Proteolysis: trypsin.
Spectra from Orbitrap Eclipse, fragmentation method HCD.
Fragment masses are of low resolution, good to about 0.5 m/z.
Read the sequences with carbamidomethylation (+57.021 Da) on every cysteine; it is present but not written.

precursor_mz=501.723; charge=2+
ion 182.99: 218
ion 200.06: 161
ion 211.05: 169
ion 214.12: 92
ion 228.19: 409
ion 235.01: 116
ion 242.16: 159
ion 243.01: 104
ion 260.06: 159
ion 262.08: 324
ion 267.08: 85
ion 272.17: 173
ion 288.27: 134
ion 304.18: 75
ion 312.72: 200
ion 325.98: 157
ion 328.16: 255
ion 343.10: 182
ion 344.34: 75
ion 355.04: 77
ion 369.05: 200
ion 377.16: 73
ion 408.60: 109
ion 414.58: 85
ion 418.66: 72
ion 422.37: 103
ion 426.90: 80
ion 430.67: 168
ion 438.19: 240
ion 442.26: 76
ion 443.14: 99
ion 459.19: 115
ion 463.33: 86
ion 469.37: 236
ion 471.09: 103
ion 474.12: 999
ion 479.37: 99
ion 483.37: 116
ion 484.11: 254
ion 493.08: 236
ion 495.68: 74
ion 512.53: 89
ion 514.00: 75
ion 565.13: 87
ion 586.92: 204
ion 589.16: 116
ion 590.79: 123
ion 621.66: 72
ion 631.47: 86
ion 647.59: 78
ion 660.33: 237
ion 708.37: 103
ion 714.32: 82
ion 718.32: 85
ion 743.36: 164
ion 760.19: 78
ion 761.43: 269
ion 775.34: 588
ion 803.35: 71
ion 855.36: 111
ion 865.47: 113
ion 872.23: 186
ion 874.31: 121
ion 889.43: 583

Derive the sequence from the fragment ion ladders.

The uncharged mass of the precursor at m/z 501.723 (2+) is 1001.431 Da.

y series, read from the C-terminus, starting from water plus a proton (19.018):
y2 262.08: +243.06 = tentatively D + K/Q, or E + N, or G + W, or R + S, order unknown
y3 377.16: +115.08 = D
y4 474.12: +96.96 = P
y5 589.16: +115.04 = D
y6 660.33: +71.17 = A
y7 775.34: +115.01 = D
y8 889.43: +114.09 = N
Step from the last y ion to MH+: 113.01 = L/I

b series, read from the N-terminus, beginning at a proton (1.007):
b2 228.19: +227.18 = tentatively A + R, or K/Q + V, or L/I + N, order unknown
b3 343.10: +114.91 = D

The steps fix LNDADPD(243.06 Da), where a mass stands for residues that they leave open. Read L as L or I.

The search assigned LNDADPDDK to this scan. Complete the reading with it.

- DK: calculated 243.122, observed 243.06
Whole peptide: calculated 1001.430 Da, measured 1001.431.

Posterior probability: 99%
What each peak is: 474.12 y4; 775.34 y7; 889.43 y8; 228.19 b2; 262.08 y2; 660.33 y6; 493.08 parent-H2O++; 343.10 b3; 211.05 b2-NH3; 200.06 a2; 589.16 y5; 377.16 y3